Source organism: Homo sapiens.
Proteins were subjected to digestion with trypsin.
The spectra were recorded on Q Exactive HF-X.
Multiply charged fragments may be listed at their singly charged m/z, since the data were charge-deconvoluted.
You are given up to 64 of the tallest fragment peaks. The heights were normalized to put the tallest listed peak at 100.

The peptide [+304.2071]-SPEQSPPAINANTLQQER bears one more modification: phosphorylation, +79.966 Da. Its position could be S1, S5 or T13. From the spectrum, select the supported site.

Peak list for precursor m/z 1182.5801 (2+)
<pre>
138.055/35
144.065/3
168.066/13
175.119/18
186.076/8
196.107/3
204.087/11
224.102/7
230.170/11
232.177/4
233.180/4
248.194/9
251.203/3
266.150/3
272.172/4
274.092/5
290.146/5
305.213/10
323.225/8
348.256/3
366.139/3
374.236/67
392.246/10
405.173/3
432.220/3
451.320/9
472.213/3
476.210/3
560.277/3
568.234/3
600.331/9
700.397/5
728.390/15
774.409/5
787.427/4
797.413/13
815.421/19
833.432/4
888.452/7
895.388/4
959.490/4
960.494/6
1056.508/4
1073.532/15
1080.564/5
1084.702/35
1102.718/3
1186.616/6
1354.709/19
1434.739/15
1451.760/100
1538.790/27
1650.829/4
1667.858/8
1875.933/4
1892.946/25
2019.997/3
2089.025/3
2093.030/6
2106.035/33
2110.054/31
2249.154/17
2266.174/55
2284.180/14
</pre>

ion(s): b1 at 472.213, y14 at 1538.790 and y17 at 1892.946 | fits: S1 | does not fit: S5. Looking at y13 at 1451.760, y14 at 1538.790 and y17 at 1892.946, the match is with S1, not with T13. S1 is the modified position, so the peptide reads [+304.2071]-S[+79.9663]PEQSPPAINANTLQQER.

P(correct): 99%
Peak identities:
- y1, 175.119
- int. PPA, 266.150
- whole tag, 305.213
- y3, 432.220
- b1, 472.213
- y4, 560.277
- b3-H3PO4, 600.331
- b4-H3PO4, 728.390
- y6, 774.409
- b5-H3PO4, 815.421
- y7, 888.452
- b5-H2O, 895.388
- y8, 959.490
- y9-NH3, 1056.508
- y9, 1073.532
- b8-H3PO4, 1080.564
- y10, 1186.616
- y12, 1354.709
- y13-NH3, 1434.739
- y13, 1451.760
- y14, 1538.790
- y17-NH3, 1875.933
- y17, 1892.946